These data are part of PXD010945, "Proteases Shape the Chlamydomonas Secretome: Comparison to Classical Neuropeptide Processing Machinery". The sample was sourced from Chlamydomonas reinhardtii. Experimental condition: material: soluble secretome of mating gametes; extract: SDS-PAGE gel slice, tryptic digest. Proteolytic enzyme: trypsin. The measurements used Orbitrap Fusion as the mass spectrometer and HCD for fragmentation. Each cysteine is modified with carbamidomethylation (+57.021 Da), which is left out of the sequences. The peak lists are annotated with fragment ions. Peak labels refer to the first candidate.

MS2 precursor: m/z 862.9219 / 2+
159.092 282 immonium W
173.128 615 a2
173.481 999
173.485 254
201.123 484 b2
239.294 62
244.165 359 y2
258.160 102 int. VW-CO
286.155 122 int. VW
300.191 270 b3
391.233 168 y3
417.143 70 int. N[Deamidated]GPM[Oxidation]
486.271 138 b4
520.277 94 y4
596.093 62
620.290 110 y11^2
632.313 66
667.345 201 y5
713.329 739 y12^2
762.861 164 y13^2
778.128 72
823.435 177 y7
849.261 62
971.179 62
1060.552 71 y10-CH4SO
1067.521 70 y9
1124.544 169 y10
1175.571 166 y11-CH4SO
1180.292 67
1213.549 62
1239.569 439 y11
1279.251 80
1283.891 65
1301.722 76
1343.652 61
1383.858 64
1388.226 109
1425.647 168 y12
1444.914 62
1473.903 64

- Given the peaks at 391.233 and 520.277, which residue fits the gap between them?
  Gap: 129.044 | Match: glutamate (E) | Residue mass: 129.043

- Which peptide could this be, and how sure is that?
  1. TVVWN[Deamidated]GPM[Oxidation]GVFEFPK	confident, 98%

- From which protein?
  Phosphoglycerate kinase (CHLRE_11g467770v5, A8JC04), residues 378 to 392.

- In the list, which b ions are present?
  b2, b3 and b4.